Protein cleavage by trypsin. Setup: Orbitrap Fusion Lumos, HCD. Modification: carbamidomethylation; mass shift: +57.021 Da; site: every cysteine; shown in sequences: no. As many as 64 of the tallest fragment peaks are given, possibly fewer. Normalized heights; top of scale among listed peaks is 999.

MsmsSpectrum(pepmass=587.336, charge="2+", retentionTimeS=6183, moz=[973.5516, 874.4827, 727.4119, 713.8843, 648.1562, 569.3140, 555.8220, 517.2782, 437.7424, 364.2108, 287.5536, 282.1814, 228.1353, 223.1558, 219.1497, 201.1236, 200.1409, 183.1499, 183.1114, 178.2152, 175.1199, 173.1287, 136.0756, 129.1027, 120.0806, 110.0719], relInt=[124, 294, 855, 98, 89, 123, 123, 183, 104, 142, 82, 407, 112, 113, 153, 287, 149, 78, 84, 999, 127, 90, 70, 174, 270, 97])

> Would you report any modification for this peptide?
None.

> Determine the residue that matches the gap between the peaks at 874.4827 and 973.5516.
With a residue mass of 99.0684, valine (V) matches the gap of 99.0689.

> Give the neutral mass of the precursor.
Evaluating 2 × (m/z − 1.00728) gives 1172.657 Da.

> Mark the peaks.
y1 +R 175.1199, y5 517.2782, y7 +PI 727.4119, y7²⁺ 364.2108, y8 +F 874.4827, y8²⁺ 437.7424, y9 +V 973.5516, b2 +VT 201.1236, b2-H2O 183.1114, b3-H2O 282.1814, a2 173.1287, internal GIG 228.1353, imm F 120.0806

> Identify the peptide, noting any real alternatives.
VTVFPIGIGDR
ID confidence: confident, 99%